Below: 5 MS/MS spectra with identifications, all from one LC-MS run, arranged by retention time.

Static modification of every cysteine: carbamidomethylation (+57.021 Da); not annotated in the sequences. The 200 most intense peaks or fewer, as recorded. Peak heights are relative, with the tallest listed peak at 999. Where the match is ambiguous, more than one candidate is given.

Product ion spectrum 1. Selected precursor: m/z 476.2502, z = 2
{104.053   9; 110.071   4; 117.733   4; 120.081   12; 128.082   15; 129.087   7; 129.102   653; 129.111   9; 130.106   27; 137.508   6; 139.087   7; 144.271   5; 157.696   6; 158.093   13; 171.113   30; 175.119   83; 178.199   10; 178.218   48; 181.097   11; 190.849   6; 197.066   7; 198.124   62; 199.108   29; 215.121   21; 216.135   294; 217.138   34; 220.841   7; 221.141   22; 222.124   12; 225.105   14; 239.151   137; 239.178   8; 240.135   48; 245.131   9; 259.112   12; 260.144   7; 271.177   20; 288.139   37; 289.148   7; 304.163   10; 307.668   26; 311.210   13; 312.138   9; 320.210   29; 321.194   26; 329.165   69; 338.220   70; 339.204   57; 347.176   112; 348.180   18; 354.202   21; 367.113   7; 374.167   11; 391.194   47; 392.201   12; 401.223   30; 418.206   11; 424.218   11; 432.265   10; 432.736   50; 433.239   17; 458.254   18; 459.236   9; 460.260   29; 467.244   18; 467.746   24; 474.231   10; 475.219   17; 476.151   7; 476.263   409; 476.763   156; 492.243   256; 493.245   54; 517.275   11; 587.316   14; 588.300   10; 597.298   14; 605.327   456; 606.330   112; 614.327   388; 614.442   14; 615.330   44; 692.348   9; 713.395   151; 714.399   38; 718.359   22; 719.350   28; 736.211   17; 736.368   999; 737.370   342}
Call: SKMLTSER
ID confidence: secure, 99%
Alternative assignments: none found
PTMs: none
Formula: C38H70N12O14S
Precursor error: +0.3 ppm
Matched intensity: 53%
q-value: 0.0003
Neutral mass: 950.486 Da
Labelled peaks: 736.37 y6; 605.33 y5; 737.37 y6 iso1; 216.14 b2; 492.24 y4; 347.18 b3; 606.33 y5 iso1; 175.12 y1; 329.17 b3-18; 198.12 b2-18; 493.25 y4 iso1; 432.74 y7^2+; 391.19 y3; 217.14 int. ML-28; 199.11 b2-17; 460.26 b4; 718.36 y6-18; 467.24 precursor-18^2+; 348.18 b3 iso1; 433.24 y7^2+ iso1; 587.32 y5-18; 158.09 y1-17; 392.20 y3 iso1; 374.17 y3-17; 424.22 y7-17^2+; 474.23 y4-18; 304.16 y2; 588.30 y5-17; 432.27 a4; 245.13 int. ML; 104.05 M immonium; 260.14 int. KM

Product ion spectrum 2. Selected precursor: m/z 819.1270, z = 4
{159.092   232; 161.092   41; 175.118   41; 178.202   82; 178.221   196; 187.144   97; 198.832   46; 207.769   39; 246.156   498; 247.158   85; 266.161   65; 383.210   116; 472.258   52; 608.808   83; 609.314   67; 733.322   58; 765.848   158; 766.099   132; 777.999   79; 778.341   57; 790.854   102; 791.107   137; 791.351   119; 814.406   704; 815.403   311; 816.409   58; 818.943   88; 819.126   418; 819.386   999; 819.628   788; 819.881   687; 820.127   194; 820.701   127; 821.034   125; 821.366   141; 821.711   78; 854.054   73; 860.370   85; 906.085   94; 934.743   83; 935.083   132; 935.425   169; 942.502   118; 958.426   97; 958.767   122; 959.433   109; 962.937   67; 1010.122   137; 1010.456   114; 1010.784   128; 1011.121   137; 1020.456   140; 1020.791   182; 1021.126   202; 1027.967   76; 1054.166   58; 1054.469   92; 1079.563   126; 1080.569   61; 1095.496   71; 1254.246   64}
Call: LTWASHEKMHEDDEGPGHHHKPGLGEDAR
ID confidence: probable, 90%
Alternative assignments: none found
PTMs: none
Formula: C139H205N45O46S
Precursor error: -0.5 ppm
Matched intensity: 52%
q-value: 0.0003
Species: Macaca mulatta
Neutral mass: 3272.479 Da
Labelled peaks: 814.41 y8; 246.16 y2; 819.13 precursor^4+; 815.40 y8 iso1; 159.09 W immonium; 1021.13 y27^3+ iso2; 1020.79 y27^3+ iso1; 935.43 y25^3+ iso2; 1020.46 y27^3+; 1011.12 b27^3+ iso3; 1010.12 b27^3+; 935.08 y25^3+ iso1; 1010.78 b27^3+ iso2; 1079.56 y10; 958.77 y26^3+ iso1; 791.35 b13^2+ iso1; 942.50 y9; 383.21 b3-18; 1010.46 b27^3+ iso1; 790.85 b13^2+; 187.14 a2; 958.43 y26^3+; 247.16 y2 iso1; 934.74 y25^3+; 608.81 y11^2+; 778.00 b20^3+; 1095.50 y20^2+; 609.31 y11^2+ iso1; 266.16 int. HK; 1080.57 y10 iso1; 733.32 b12^2+; 816.41 y8 iso2; 472.26 b4; 175.12 y1

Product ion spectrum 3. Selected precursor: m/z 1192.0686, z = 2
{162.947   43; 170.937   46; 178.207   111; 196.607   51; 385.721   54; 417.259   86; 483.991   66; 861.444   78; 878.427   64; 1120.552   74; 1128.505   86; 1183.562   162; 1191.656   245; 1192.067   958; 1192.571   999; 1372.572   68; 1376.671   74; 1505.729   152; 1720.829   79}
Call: SFQYHSKEQQCVIMAENRK
ID confidence: probable, 90%
Alternative assignments: none found
PTMs: only the fixed ones
Formula: C101H159N31O32S2
Precursor error: +0.7 ppm
Matched intensity: 78%
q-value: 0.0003
Species: Macaca mulatta
Neutral mass: 2382.123 Da
Labelled peaks: 1192.57 precursor^2+ iso1; 1192.07 precursor^2+; 1183.56 precursor-17^2+; 1505.73 y12; 417.26 y3; 1720.83 y14; 861.44 y7; 1120.55 y9; 1376.67 y11; 878.43 b7

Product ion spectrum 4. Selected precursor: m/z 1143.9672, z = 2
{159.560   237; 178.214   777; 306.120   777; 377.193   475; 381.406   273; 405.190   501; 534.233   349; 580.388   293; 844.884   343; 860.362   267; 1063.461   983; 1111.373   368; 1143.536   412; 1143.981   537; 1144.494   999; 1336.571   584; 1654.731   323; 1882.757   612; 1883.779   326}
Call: [Gln->pyro-Glu]-QGHVEQCECLGGQAQCEGTR
ID confidence: probable, 90%
Alternative assignments: none found
PTMs: cyclisation to pyroglutamate on the N-terminus
Formula: C88H139N31O35S3
Precursor error: -0.6 ppm
Matched intensity: 45%
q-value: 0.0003
Neutral mass: 2285.920 Da
Labelled peaks: 1063.46 y10; 306.12 b3; 1882.76 y16; 1336.57 y12; 405.19 b4; 377.19 a4; 534.23 b5

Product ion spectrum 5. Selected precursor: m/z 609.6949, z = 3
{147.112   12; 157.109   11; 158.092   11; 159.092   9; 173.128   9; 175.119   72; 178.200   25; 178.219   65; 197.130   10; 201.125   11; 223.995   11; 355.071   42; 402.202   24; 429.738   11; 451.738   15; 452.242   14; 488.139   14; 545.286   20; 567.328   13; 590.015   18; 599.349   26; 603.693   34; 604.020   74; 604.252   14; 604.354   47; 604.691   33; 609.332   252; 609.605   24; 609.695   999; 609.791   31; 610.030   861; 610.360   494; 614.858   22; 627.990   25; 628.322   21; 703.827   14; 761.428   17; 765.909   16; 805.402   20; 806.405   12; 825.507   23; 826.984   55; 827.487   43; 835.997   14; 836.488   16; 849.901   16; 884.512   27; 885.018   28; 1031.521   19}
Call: RPDRLQHVLLPVLDR
ID confidence: probable, 90%
Alternative assignments: none found
PTMs: none
Formula: C81H139N27O21
Precursor error: -0.6 ppm
Matched intensity: 76%
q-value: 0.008
Species: Macaca mulatta
Neutral mass: 1826.063 Da
Labelled peaks: 609.70 precursor^3+; 610.03 precursor^3+ iso1; 610.36 precursor^3+ iso2; 604.02 precursor-17^3+; 175.12 y1; 826.98 b14^2+; 604.35 precursor-17^3+ iso1; 827.49 b14^2+ iso1; 603.69 precursor-18^3+; 604.69 precursor-17^3+ iso2; 599.35 y5; 825.51 y7; 614.86 b10^2+; 836.00 y14^2+; 157.11 y1-18; 158.09 y1-17

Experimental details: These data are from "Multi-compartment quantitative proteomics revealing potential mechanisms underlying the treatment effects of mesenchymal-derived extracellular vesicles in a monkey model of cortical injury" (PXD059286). Source species: Macaca mulatta. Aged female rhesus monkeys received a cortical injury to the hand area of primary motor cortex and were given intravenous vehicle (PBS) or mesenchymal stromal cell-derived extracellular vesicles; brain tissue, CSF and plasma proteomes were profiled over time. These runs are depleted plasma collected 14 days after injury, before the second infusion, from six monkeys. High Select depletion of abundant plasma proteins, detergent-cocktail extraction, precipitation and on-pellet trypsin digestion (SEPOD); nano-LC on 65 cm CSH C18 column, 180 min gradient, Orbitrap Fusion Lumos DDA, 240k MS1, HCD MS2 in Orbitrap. Conditions of this sample: material: depleted plasma; health: cortical injury of primary motor cortex; time: 14 days after injury (before second infusion). Digested with trypsin. The fragmentation method was HCD, and the measurements were made on Orbitrap Fusion Lumos.